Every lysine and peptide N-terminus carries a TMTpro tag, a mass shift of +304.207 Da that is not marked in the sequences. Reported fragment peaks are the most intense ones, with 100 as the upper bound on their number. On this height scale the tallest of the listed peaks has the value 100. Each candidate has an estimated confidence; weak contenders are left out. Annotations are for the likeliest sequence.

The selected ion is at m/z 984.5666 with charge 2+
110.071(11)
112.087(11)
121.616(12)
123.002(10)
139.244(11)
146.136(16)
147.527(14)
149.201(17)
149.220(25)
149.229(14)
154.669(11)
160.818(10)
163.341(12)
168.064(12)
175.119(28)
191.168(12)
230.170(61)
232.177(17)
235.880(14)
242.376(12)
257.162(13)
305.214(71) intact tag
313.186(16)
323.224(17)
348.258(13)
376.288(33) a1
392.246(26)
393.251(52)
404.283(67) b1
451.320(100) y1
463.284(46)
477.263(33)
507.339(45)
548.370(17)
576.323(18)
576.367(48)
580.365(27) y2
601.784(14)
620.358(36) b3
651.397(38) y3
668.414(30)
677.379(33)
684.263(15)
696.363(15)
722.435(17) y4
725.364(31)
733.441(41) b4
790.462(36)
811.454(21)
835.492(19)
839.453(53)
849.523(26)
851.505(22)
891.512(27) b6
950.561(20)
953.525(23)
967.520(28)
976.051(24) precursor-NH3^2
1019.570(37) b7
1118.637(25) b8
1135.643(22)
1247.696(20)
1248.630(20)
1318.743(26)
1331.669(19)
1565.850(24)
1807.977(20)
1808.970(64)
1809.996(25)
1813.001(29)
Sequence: VSELTGQVQAAEK
Assignment confidence: 0.98
Next best: none in contention
Modifications: only the fixed ones; Matched intensity: 29%; Backbone bonds with an ion: 10 of 12; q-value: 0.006; Source protein: Golgin subfamily A member 4 (Golga4, Q91VW5); Location: 1186-1198; Species: Mus musculus; Observed mass: 1967.119 Da; Order not shown by the fragments: S2-E3, T5-G6

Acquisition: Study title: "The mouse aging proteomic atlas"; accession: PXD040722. The sample analysed here came from Mus musculus. Experimental condition: strain: C57BL/6J; genotype: wild type; mixed in run: ages 6, 15, 24 and 30 months. The protease used was trypsin. MS instrument: Orbitrap Fusion Lumos.